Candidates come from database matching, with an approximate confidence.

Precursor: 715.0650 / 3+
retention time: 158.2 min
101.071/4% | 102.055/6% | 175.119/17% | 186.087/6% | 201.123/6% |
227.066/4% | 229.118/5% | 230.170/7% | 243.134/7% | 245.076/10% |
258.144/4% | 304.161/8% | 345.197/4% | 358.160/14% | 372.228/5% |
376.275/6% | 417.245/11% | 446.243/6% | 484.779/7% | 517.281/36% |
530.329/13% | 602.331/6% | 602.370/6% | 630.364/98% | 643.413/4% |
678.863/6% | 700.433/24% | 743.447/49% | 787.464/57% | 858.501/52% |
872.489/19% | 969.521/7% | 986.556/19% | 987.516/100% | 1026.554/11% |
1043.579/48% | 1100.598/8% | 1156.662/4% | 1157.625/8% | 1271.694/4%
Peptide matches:
#1 [+229.1629]-DTALLEDLGQASGLLLER, probability 99%
Modified residues: a TMT 6/10/11-plex tag on the N-terminus
Elemental formula: C90[13C]4H160N23[15N]O32
Monoisotopic mass: 2142.1735 Da
Backbone bonds with an ion: 17 of 17
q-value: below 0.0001
From protein: Methyltransferase-like 26 (METTL26, A0ABI7WLE2)
Residues: 171-188
Organism: Felis catus
Precursor neutral mass: 2142.173 Da
Order not fixed by the main ion series: none
Fragment matches: 987.516 = b7+, 630.364 = b4+, 787.464 = y7+, 858.501 = y8+, 743.447 = b5+, 1043.579 = y10+, 517.281 = b3+, 700.433 = y6+, 872.489 = b6+, 986.556 = y9+, 175.119 = y1+, 358.160 = int(LED), 530.329 = y4+, 1026.554 = y10-NH3+, 417.245 = y3+, 245.076 = int(ED), 1157.625 = b9+, 1100.598 = b8+, 304.161 = y2+, 230.170 = tag ion, 243.134 = int(LE), 484.779 = y9-H2O++, 186.087 = int(GQ), 102.055 = imm E, 201.123 = int(DL-CO), 446.243 = b2+, 602.370 = a4+, 229.118 = int(DL), 345.197 = b1+, 1271.694 = y12+, 643.413 = y5+, 101.071 = imm Q, 227.066 = int(ED-H2O), 1156.662 = y11+, 258.144 = int(SGL)

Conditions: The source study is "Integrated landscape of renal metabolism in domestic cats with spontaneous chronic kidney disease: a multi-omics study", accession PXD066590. This sample is of Felis catus origin. Sample details: material: kidney cortex. For digestion, trypsin was used. The spectra were recorded on Orbitrap Fusion Lumos.